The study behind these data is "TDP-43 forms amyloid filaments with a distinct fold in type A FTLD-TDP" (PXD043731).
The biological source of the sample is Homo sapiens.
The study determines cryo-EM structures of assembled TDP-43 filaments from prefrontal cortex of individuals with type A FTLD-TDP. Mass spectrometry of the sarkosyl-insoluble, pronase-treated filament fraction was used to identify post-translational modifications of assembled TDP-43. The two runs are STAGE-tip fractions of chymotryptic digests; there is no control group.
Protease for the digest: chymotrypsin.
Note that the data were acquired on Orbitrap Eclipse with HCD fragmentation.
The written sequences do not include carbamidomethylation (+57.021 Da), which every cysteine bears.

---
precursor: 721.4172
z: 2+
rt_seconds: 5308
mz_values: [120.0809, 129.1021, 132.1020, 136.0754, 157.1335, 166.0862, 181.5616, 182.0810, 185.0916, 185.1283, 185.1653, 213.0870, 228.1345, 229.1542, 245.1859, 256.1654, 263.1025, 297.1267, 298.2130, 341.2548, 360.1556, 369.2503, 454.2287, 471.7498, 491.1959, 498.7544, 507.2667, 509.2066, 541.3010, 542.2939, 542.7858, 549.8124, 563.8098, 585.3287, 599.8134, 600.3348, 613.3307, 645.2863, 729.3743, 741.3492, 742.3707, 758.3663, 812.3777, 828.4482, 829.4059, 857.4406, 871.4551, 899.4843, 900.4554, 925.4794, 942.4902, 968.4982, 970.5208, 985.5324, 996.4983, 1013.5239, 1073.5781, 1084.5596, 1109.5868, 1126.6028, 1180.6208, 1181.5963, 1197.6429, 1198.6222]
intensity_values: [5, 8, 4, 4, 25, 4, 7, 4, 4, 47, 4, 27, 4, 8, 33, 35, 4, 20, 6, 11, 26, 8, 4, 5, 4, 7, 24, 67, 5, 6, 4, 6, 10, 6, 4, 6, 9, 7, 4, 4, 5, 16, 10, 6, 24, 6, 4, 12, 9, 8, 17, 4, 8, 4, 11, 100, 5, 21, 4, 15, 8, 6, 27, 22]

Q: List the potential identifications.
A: LAAISEKDANIALL
Probability: 0.99

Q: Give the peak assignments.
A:
b10: 1013.5239
b2: 185.1283
b3: 256.1654
y2: 245.1859
b12: 1197.6429
a2: 157.1335
b10^2: 507.2667
b11: 1126.6028
b9: 899.4843
b10-NH3: 996.4983
a4: 341.2548
b11^2: 563.8098
b12-NH3: 1180.6208
b4: 369.2503
b10-NH3^2: 498.7544
b8: 828.4482
y3-H2O: 298.2130
b6: 585.3287
y10: 1073.5781
a10: 985.5324
y1: 132.1020
b11-NH3: 1109.5868
int. NI: 228.1345

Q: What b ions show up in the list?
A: b2, b3, b4, b6, b8, b9, b10, b11 and b12.

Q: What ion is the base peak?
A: Identity of m/z 1013.5239: b10 - the first 10 residues (LAAISEKDAN), charge 1+.

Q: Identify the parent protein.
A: ERC protein 2 (ERC2, O15083), residues 860 to 873; number of other genes with the same peptide: 1.